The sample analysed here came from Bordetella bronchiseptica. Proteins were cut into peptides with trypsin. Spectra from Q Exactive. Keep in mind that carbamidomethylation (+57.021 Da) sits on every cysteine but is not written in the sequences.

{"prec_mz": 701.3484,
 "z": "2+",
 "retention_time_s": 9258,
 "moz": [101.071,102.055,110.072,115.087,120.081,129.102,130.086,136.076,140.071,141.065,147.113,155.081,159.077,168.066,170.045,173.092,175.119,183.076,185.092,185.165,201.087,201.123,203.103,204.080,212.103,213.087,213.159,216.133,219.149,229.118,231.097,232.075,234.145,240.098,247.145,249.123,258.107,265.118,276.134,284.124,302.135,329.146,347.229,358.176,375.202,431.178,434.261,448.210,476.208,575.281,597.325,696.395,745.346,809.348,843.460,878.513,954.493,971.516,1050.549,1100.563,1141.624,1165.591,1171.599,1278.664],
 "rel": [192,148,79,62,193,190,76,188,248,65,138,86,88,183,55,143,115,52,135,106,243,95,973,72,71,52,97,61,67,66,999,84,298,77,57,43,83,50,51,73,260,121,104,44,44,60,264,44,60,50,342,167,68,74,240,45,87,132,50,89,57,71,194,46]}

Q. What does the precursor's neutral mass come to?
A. 1400.682 Da, obtained as 2 × (m/z − 1.00728).

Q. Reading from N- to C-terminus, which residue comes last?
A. Lysine (K)

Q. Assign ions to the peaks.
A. 101.071 = imm Q; 102.055 = imm E; 120.081 = imm F; 129.102 = y1-H2O; 130.086 = y1-NH3; 136.076 = imm Y; 147.113 = y1; 173.092 = EA-CO internal; 183.076 = EA-H2O internal; 201.087 = EA internal; 201.123 = SL internal; 203.103 = a2; 213.087 = b2-H2O; 216.133 = y2-H2O; 219.149 = FV-CO internal; 231.097 = b2; 234.145 = y2; 240.098 = EQ-H2O internal; 247.145 = FV internal; 258.107 = EQ internal; 276.134 = QF internal; 284.124 = b3-H2O; 302.135 = b3; 329.146 = AEQ internal; 347.229 = y3; 375.202 = QFV internal; 431.178 = b4; 434.261 = y4; 597.325 = y5; 696.395 = y6; 843.460 = y7; 954.493 = y8-NH3; 971.516 = y8; 1100.563 = y9; 1171.599 = y10

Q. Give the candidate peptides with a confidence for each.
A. TEAEQFVYSLSK
Estimated confidence: confident

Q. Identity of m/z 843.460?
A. m/z 843.460 corresponds to y7, i.e. the last 7 residues (FVYSLSK), charge 1+.

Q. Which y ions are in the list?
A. y1, y2, y3, y4, y5, y6, y7, y8, y9 and y10.

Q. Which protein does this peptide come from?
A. NAD(+) hydrolase ThsA (BB0483, A0A0H3LPW0), residues 298 to 309.

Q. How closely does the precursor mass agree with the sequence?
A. Using the theoretical m/z of 701.3485, one obtains an error of -0.1 ppm.